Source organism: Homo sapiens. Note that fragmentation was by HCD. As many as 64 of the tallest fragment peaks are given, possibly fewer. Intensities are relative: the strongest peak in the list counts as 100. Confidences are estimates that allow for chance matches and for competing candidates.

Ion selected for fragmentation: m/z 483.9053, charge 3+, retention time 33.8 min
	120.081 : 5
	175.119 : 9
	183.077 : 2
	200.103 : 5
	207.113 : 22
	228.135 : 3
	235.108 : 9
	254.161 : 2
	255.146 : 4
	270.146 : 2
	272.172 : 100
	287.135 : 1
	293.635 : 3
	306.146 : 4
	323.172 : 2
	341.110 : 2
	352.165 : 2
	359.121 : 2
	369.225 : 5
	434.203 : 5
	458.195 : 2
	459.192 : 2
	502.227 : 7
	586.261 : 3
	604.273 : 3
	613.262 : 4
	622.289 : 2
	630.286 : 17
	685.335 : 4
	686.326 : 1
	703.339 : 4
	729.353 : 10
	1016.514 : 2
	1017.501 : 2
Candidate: SFAQSTVVQDDPR
Certainty: 99%
PTMs: none; Formula: C61H96N18O23; Error: +3.1 ppm; Matched intensity: 87%; From protein: Decapping and exoribonuclease protein (DXO, O77932); Measured neutral mass: 1448.694 Da
What each peak is:
	120.081 : 5 <immonium F>
	175.119 : 9 <y1>
	183.077 : 2 <n/a>
	200.103 : 5 <int(AQ)>
	207.113 : 22 <a2>
	228.135 : 3 <int(VQ)>
	235.108 : 9 <b2>
	254.161 : 2 <y2-H2O>
	255.146 : 4 <y2-NH3>
	270.146 : 2 <n/a>
	272.172 : 100 <y2>
	287.135 : 1 <int(AQS)>
	293.635 : 3 <n/a>
	306.146 : 4 <b3>
	323.172 : 2 <n/a>
	341.110 : 2 <n/a>
	352.165 : 2 <n/a>
	359.121 : 2 <int(QDD)>
	369.225 : 5 <n/a>
	434.203 : 5 <b4>
	458.195 : 2 <n/a>
	459.192 : 2 <n/a>
	502.227 : 7 <y4>
	586.261 : 3 <n/a>
	604.273 : 3 <b6-H2O>
	613.262 : 4 <y5-NH3>
	622.289 : 2 <b6>
	630.286 : 17 <y5>
	685.335 : 4 <n/a>
	686.326 : 1 <n/a>
	703.339 : 4 <b7-H2O>
	729.353 : 10 <y6>
	1016.514 : 2 <n/a>
	1017.501 : 2 <n/a>